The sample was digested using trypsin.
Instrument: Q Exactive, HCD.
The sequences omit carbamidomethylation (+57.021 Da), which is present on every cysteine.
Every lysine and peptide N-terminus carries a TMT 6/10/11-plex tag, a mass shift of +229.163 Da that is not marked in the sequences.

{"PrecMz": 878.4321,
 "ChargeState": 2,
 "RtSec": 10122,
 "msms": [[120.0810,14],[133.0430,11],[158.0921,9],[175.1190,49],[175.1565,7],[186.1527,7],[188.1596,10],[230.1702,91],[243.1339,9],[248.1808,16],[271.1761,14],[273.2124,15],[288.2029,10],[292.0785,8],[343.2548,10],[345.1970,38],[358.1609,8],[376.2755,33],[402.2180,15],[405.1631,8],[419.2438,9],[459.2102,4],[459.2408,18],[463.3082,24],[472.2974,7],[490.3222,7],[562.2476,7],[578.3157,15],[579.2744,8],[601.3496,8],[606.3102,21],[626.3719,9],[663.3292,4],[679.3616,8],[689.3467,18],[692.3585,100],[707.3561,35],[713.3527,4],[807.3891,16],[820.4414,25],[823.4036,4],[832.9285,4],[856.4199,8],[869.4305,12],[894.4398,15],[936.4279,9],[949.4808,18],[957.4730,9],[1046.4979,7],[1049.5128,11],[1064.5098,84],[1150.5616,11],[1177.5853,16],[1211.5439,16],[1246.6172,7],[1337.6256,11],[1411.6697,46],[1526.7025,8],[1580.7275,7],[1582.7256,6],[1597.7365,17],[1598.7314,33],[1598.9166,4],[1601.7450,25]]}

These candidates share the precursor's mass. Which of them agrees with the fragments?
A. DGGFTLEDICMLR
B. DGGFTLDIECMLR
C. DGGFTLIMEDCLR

A; DGGFTLEDICMLR.

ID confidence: 99%
Peak assignments: 120.0810 F immonium; 133.0430 C(cam) immonium; 158.0921 y1-NH3; 175.1190 y1; 230.1702 cleaved tag; 243.1339 int(LE); 271.1761 y2-NH3; 288.2029 y2; 292.0785 int(CM); 345.1970 b1; 358.1609 int(LED); 402.2180 b2; 405.1631 int(ICM); 419.2438 y3; 459.2102 int(TLED); 459.2408 b3; 562.2476 y4-NH3; 578.3157 a4; 579.2744 y4; 606.3102 b4; 679.3616 a5; 689.3467 b5-H2O; 692.3585 y5; 707.3561 b5; 807.3891 y6; 820.4414 b6; 869.4305 prec-H2O++; 936.4279 y7; 949.4808 b7; 1046.4979 b8-H2O; 1049.5128 y8; 1064.5098 b8; 1150.5616 y9; 1177.5853 b9; 1337.6256 b10; 1411.6697 y12